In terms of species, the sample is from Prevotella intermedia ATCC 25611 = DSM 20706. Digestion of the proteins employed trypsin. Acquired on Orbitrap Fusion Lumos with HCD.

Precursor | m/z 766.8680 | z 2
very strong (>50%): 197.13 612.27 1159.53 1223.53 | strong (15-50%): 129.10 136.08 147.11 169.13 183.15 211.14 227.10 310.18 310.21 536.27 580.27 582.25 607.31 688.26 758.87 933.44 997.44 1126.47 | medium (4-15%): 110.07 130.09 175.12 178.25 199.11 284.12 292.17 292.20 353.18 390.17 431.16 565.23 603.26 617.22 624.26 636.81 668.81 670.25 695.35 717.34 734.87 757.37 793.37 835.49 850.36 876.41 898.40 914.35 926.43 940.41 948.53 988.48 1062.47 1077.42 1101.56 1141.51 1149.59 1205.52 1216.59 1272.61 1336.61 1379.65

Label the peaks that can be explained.
147.11 is y1; 310.18 is y2; 536.27 is y4; 607.31 is y5; 793.37 is y7; 940.41 is y8; 997.44 is y9; 1126.47 is y10; 1223.53 is y11; 612.27 is y11++; 1336.61 is y12; 668.81 is y12++; 717.34 is y13++; 197.13 is b2; 310.21 is b3; 926.43 is b9; 129.10 is y1-H2O; 130.09 is y1-NH3; 292.17 is y2-H2O; 876.41 is y8-CH4SO; 933.44 is y9-CH4SO; 1062.47 is y10-CH4SO; 1159.53 is y11-CH4SO; 1205.52 is y11-H2O; 580.27 is y11-CH4SO++; 603.26 is y11-H2O++; 1272.61 is y12-CH4SO; 636.81 is y12-CH4SO++; 292.20 is b3-H2O; 169.13 is a2; 734.87 is parent-CH4SO++; 183.15 is internal PL-CO; 199.11 is internal PE-CO; 211.14 is internal PL; 227.10 is internal PE; 284.12 is internal PEG; 390.17 is internal PEY; 431.16 is internal PEGM(ox); 617.22 is internal PEGM(ox)GE; 136.08 is imm Y

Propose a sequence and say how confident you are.
VPLPEGM(ox)GEAPEYK (very high, 99%)

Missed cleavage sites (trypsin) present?
Zero missed sites.

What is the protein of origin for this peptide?
DEAD/DEAH box helicase (CTM62_01610, A0A2D3L4P9), residues 371 to 384; it is shared, with other genes numbering 12.

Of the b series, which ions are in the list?
b2, b3 and b9.

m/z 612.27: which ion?
m/z 612.27: y11++, the last 11 residues (PEGMGEAPEYK), charge 2+.